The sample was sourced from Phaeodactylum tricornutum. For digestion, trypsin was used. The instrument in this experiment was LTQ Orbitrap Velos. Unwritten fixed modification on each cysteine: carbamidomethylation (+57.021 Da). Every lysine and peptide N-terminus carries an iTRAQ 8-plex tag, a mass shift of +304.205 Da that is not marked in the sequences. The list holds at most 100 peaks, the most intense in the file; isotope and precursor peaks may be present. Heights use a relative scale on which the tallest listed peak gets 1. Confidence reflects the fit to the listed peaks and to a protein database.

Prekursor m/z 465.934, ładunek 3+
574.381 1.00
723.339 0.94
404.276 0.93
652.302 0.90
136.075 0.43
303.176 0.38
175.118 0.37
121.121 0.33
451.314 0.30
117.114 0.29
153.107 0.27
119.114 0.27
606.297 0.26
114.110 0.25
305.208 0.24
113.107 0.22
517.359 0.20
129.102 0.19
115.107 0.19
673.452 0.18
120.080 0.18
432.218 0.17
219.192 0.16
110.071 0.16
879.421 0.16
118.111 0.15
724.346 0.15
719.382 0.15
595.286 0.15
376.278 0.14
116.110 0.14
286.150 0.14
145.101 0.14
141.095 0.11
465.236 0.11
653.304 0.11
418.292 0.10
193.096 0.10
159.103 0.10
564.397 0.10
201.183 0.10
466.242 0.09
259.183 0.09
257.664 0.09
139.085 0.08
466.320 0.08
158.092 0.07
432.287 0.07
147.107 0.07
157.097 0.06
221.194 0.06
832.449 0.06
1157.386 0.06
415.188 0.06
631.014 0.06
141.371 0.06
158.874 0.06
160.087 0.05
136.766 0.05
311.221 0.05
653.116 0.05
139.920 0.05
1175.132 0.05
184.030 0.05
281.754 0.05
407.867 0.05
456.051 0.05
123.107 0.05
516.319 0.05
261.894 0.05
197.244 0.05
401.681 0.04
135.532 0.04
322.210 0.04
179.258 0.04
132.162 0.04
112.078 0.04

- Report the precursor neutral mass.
  1394.780 Da. Working: subtract the proton mass 1.00728 from the m/z, then multiply by 3.

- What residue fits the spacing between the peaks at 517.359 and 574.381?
  The two peaks differ by 57.022; this matches glycine (G), residue mass 57.021.

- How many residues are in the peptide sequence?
  10 amino acid residues.

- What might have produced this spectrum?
  VLGVAGYEQR (99%)

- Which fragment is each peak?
  113.107 = reporter, 114.110 = reporter, 115.107 = reporter, 116.110 = reporter, 117.114 = reporter, 118.111 = reporter, 119.114 = reporter, 121.121 = reporter, 129.102 = int. GV-CO, 136.075 = immonium Y, 157.097 = int. GV, 158.092 = y1-NH3+, 175.118 = y1+, 286.150 = y2-NH3+, 303.176 = y2+, 404.276 = b1+, 415.188 = y3-NH3+, 432.218 = y3+, 517.359 = b2+, 574.381 = b3+, 595.286 = y4+, 652.302 = y5+, 653.304 = y5+ iso1, 673.452 = b4+, 723.339 = y6+, 724.346 = y6+ iso1, 879.421 = y8+

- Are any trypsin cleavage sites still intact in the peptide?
  Missed sites: 0.